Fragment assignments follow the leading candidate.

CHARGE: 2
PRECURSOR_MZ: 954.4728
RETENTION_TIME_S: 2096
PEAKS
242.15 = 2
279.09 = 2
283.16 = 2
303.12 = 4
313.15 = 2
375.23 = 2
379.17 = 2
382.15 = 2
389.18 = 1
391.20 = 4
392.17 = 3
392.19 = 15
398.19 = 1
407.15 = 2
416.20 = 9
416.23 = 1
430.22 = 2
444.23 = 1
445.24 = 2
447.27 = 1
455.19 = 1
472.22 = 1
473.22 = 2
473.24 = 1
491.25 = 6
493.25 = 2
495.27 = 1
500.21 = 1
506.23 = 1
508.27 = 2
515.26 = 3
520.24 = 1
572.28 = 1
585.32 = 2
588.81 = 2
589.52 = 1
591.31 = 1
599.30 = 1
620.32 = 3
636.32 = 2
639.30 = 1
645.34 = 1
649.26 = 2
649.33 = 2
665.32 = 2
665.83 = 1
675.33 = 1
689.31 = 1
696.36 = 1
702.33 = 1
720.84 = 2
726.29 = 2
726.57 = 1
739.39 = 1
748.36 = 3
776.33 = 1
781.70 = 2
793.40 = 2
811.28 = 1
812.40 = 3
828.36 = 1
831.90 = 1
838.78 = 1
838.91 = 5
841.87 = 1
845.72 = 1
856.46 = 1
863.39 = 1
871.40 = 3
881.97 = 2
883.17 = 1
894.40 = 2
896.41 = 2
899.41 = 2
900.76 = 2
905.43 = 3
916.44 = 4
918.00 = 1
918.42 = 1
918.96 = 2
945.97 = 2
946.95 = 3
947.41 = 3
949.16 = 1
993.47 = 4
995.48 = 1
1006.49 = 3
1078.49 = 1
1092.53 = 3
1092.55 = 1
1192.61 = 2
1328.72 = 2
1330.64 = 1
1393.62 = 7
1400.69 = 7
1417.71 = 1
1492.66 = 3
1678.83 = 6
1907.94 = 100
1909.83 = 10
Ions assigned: 392.19 b3, 473.24 b4-H2O, 491.25 b4, 493.25 y4, 636.32 y12-H2O^2, 649.33 y6, 812.40 y7, 831.90 y15-NH3^2, 838.91 b15^2, 945.97 precursor-NH3^2, 1006.49 y9, 1192.61 y11, 1400.69 y13-NH3, 1417.71 y13, 1907.94 precursor
Shortlist:
- LDYVQPSVGHYGVFNGR (confidence 0.99)
Mods: none
Formula: C87H126N24O25
Intensity explained: 46%
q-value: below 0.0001
Taxon: Caulobacter vibrioides
Residues whose order the peaks leave open: L1-Y3, Q5-P6, S7-V8, G9-H10, G12-V13, F14-N15, G16-R17
Probably mixed in: C(cam)AALVGDEVVM(ox)DGEATVR, 2+, precursor 954.45. Ions: 515.26 b5, 572.28 b6, 894.40 y8, 993.47 y9, 1092.53 y10, 1393.62 y13

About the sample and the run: The sample was prepared from Caulobacter vibrioides NA1000. Sample details: strain: NA1000; material: whole cells. Proteins were digested with trypsin. Data were collected on timsTOF Pro.